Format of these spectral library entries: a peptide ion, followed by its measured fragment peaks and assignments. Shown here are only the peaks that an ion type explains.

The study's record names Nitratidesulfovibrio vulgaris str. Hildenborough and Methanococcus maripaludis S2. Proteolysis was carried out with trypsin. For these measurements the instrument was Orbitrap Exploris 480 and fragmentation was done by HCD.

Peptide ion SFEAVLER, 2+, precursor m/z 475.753
• 102.06 [3] "E immonium"
• 120.08 [16] "F immonium"
• 158.09 [1] "y1-NH3"
• 175.12 [15] "y1"
• 201.09 [2] "int EA"
• 207.11 [100] "a2"
• 235.11 [25] "b2"
• 243.14 [1] "int LE"
• 249.12 [3] "int FE-CO"
• 258.66 [1] "y4 2+"
• 277.12 [4] "int FE"
• 282.15 [1] "int EAV-H2O"
• 287.14 [2] "y2-NH3"
• 300.16 [2] "int EAV"
• 304.16 [6] "y2"
• 348.16 [1] "int FEA"
• 364.15 [8] "b3"
• 400.22 [4] "y3-NH3"
• 417.25 [19] "y3"
• 435.19 [3] "b4"
• 466.75 [3] "p-H2O 2+"
• 516.32 [22] "y4"
• 587.35 [55] "y5"
• 698.39 [11] "y6-H2O"
• 716.40 [90] "y6"
• 863.46 [2] "y7"
Match probability: 0.99

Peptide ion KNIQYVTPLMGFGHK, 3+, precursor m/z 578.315
• 104.05 [11] "M immonium"
• 110.07 [11] "H immonium"
• 120.08 [10] "F immonium"
• 129.10 [44] "y1-H2O"
• 136.08 [38] "Y immonium"
• 147.11 [9] "y1"
• 183.15 [23] "int PL-CO"
• 201.12 [7] "int VT"
• 211.14 [14] "int PL"
• 266.16 [4] "y2-H2O"
• 284.17 [8] "y2"
• 324.18 [7] "b5 2+"
• 341.19 [11] "y3"
• 356.19 [4] "int NIQ"
• 356.23 [4] "b3"
• 364.19 [5] "int YVT"
• 415.73 [11] "b7-NH3 2+"
• 424.24 [27] "b7 2+"
• 443.73 [49] "y8 2+"
• 463.76 [6] "b8-H2O 2+"
• 467.26 [9] "b4-NH3"
• 484.29 [27] "b4"
• 488.26 [8] "y4"
• 494.26 [8] "y9 2+"
• 545.28 [50] "y5"
• 619.36 [5] "a5"
• 630.33 [16] "b5-NH3"
• 647.35 [73] "b5"
• 676.33 [79] "y6"
• 718.43 [6] "a6"
• 729.39 [8] "b6-NH3"
• 746.42 [37] "b6"
• 789.41 [34] "y7"
• 829.46 [25] "b7-H2O"
• 847.47 [36] "b7"
• 886.46 [100] "y8"
• 987.51 [22] "y9"
• 1057.61 [13] "b9"
Match probability: 0.99

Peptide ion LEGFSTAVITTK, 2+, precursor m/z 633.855
• 102.06 [8] "E immonium"
• 120.08 [20] "F immonium"
• 129.10 [13] "y1-H2O"
• 130.09 [3] "y1-NH3"
• 147.11 [8] "y1"
• 187.07 [4] "int EG"
• 215.14 [87] "a2"
• 243.13 [61] "b2"
• 248.16 [8] "y2"
• 292.13 [3] "int GFS"
• 300.16 [30] "b3"
• 349.21 [23] "y3"
• 359.19 [6] "int STAV"
• 444.29 [3] "y4-H2O"
• 462.29 [23] "y4"
• 561.36 [13] "y5"
• 733.45 [25] "y7"
• 802.48 [4] "y8-H2O"
• 820.48 [60] "y8"
• 967.55 [14] "y9"
• 1006.56 [6] "y10-H2O"
• 1024.57 [100] "y10"
• 1135.60 [6] "y11-H2O"
• 1153.62 [21] "y11"
Match probability: 0.99

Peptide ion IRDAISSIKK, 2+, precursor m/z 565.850
• 101.11 [2] "K immonium"
• 129.10 [100] "y1-H2O"
• 130.09 [13] "y1-NH3"
• 147.11 [28] "y1"
• 242.19 [3] "int IK"
• 253.17 [4] "b2-NH3"
• 257.20 [5] "y2-H2O"
• 258.18 [2] "y2-NH3"
• 270.19 [3] "b2"
• 275.21 [23] "y2"
• 363.20 [2] "b7-H2O 2+"
• 372.21 [1] "b7 2+"
• 385.22 [4] "b3"
• 388.29 [2] "y3"
• 439.23 [1] "b4-NH3"
• 456.26 [2] "b4"
• 475.33 [2] "y4"
• 492.80 [2] "b9 2+"
• 541.35 [1] "a5"
• 552.31 [1] "b5-NH3"
• 556.84 [18] "p-H2O 2+"
• 562.36 [3] "y5"
• 569.34 [6] "b5"
• 638.36 [2] "b6-H2O"
• 656.37 [6] "b6"
• 715.41 [5] "a7"
• 725.39 [11] "b7-H2O"
• 743.41 [35] "b7"
• 746.48 [3] "y7"
• 828.50 [50] "a8"
• 838.48 [6] "b8-H2O"
• 856.49 [78] "b8"
• 861.51 [6] "y8"
• 966.58 [1] "b9-H2O"
• 984.59 [43] "b9"
Match probability: 0.99

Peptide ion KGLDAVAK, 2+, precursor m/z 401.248
• 101.11 [5] "a1"
• 129.10 [66] "y1-H2O"
• 130.09 [20] "y1-NH3"
• 147.11 [34] "y1"
• 169.10 [5] "b2-NH3"
• 186.12 [3] "b2"
• 200.14 [5] "y2-H2O"
• 201.13 [4] "y2-NH3"
• 218.15 [29] "y2"
• 286.14 [8] "int GLD"
• 299.21 [5] "b3"
• 300.16 [4] "int LDA"
• 317.22 [7] "y3"
• 357.18 [20] "int GLDA"
• 388.26 [11] "y4"
• 392.73 [66] "p-NH3 2+"
• 396.23 [3] "b4-H2O"
• 397.21 [6] "b4-NH3"
• 468.25 [11] "b5-NH3"
• 485.27 [16] "b5"
• 503.28 [12] "y5"
• 556.35 [8] "a6"
• 566.34 [3] "b6-H2O"
• 567.31 [9] "b6-NH3"
• 584.34 [19] "b6"
• 616.37 [14] "y6"
• 627.38 [6] "a7"
• 638.36 [6] "b7-NH3"
• 655.38 [14] "b7"
• 673.39 [100] "y7"
Match probability: 0.99